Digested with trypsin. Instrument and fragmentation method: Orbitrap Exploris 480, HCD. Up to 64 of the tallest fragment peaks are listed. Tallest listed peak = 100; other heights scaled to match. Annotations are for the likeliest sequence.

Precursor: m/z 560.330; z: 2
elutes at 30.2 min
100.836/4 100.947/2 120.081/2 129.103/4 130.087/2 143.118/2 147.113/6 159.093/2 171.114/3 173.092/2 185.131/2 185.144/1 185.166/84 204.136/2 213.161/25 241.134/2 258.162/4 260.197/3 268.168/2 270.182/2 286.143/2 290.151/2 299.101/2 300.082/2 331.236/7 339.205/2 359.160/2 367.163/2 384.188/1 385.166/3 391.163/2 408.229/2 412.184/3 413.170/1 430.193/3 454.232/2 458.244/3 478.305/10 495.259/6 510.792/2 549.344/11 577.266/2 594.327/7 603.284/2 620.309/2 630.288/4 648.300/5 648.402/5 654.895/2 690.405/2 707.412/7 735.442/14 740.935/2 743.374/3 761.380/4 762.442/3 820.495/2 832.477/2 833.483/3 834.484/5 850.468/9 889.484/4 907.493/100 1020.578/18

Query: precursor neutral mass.
With 1.00728 as the proton mass, (m/z − 1.00728) × 2 = 1118.645 Da.

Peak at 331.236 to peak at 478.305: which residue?
It works out to 147.069, which fits phenylalanine (F) (residue mass 147.068).

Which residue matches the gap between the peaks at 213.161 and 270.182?
They sit 57.021 apart, and that matches glycine (G) (residue mass 57.021).

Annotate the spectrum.
147.113 [y1 +K], 260.197 [y2 +I], 331.236 [y3 +A], 478.305 [y4 +F], 549.344 [y5 +A], 735.442 [y7 +SV], 850.468 [y8 +D], 907.493 [y9 +G], 1020.578 [y10 +L], 510.792 [y10^2], 213.161 [b2 +VL], 270.182 [b3 +G], 129.103 [y1-18], 130.087 [y1-17], 889.484 [y9-18], 454.232 [b5-18], 185.166 [a2], 143.118 [int. LG-28], 171.114 [int. LG], 185.131 [int. AI], 286.143 [int. LGD], 290.151 [int. AFA], 359.160 [int. GDSV], 120.081 [immonium F]

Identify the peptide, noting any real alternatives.
VLGDSVAFAIK [0.99]

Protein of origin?
nitrite reductase (cytochrome; ammonia-forming) (C3Y92_17155, A0A4P6HQ15, Solidesulfovibrio carbinolicus), residues 424 to 434.